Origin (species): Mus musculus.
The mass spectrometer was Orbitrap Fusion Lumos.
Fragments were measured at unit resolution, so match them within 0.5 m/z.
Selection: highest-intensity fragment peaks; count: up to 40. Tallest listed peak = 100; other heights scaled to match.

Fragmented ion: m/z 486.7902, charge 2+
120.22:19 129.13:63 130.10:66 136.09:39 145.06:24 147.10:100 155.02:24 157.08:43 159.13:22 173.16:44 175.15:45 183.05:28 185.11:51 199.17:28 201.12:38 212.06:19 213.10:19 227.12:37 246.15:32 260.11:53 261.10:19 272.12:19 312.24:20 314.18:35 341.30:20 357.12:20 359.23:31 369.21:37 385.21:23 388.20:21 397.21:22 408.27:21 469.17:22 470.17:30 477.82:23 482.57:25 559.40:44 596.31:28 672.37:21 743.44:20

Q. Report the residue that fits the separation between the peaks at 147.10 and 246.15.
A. The distance between the peaks is 99.05, which fits the residue mass of valine (V), 99.07.

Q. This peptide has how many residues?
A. Peptide length = 9 residues.

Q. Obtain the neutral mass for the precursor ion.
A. 971.566 Da; that is (m/z − 1.00728) times 2.

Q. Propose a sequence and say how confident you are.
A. QTALAELVK
Match probability: 90%
Alternatives: (ac)-ASAALEKLK (10%)

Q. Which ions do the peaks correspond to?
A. y1 at 147.10, y2 at 246.15, y3 at 359.23, y5 at 559.40, y6 at 672.37, y7 at 743.44, y1-18 at 129.13, y3-18 at 341.30, b2-18 at 212.06, b4-17 at 397.21, b6-18 at 596.31, precursor-18^2 at 477.82

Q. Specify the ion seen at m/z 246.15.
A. m/z 246.15, ion y2, the last 2 residues (VK), charge 1+.

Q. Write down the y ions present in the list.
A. y1, y2, y3, y5, y6 and y7.

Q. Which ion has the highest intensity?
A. m/z 147.10 is y1: the last residue (K), charge 1+.